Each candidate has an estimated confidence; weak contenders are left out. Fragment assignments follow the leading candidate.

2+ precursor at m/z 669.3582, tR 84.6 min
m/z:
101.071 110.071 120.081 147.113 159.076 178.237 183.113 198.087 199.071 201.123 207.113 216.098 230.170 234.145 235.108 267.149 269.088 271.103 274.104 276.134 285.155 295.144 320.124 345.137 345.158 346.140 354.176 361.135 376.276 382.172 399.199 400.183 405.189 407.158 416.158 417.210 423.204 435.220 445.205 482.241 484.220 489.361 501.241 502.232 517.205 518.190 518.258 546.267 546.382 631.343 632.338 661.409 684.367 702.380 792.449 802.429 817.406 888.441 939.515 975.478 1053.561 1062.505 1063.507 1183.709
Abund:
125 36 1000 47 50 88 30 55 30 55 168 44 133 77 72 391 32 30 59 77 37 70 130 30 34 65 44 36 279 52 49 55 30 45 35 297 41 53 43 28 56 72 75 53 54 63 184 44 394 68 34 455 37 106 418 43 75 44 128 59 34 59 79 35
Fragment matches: y1 +K[TMT6plex] at 376.28, y2 +L at 489.36, y3 +G at 546.38, y4 +D at 661.41, y5 +M at 792.45, y6 +F at 939.52, y7 +N at 1053.56, b3 +IGN at 285.16, b4 +N at 399.20, b5 +F at 546.27, b4-NH3 at 382.17, imm. F at 120.08, cleaved tag at 230.17
Top hit: IGNNFMDGLK[TMT6plex]
Conf.: 0.99
Mods: a TMT 6/10/11-plex tag on K10 | Chemical formula: C56[13C]4H97N14[15N]O17S | Mass error: +0.5 ppm | Intensity explained: 46% | Bond coverage: 7 of 9 | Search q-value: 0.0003 | Species: Felis catus | Stretches of unproven order: I1-N3

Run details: The specimen is from Felis catus. Conditions of this sample: material: kidney medulla. The digest was prepared with trypsin. Measured on Orbitrap Fusion Lumos.